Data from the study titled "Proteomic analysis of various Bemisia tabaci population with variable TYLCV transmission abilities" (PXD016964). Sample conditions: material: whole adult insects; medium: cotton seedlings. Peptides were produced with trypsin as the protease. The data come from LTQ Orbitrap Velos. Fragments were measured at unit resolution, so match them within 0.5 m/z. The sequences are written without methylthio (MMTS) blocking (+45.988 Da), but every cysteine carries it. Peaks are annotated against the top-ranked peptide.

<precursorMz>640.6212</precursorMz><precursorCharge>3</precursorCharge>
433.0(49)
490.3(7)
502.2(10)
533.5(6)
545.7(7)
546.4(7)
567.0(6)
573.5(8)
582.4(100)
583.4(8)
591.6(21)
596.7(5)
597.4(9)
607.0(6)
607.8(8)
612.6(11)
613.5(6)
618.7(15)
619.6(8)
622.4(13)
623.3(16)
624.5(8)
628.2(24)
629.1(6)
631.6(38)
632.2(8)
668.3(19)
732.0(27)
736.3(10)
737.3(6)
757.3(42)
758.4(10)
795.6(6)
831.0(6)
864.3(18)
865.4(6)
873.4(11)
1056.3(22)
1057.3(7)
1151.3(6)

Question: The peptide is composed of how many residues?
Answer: Length: 18 residues.

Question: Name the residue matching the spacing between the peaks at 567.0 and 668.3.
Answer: The residue mass of threonine (T) is 101.0, which matches the gap of 101.3.

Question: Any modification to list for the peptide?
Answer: No.

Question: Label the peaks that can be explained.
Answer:
y10++: 582.4
y7++: 433.0
b8: 757.3
y13++: 732.0
b11: 1056.3
y5: 668.3
y7: 864.3
b17++: 873.4
b8 isotope: 758.4
b11 isotope: 1057.3
y8++: 490.3
y4: 567.0
y7 isotope: 865.4

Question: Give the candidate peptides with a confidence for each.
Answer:
1) GGQSKPSDPSDPVTCKDR, very strong, 99%

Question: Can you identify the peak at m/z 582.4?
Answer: The identity of the m/z 582.4 peak is y10++: the last 10 residues (PSDPVTCKDR), charge 2+.

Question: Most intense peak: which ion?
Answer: Ion: y10++. m/z: 582.4. Corresponds to the last 10 residues (PSDPVTCKDR), charge 2+.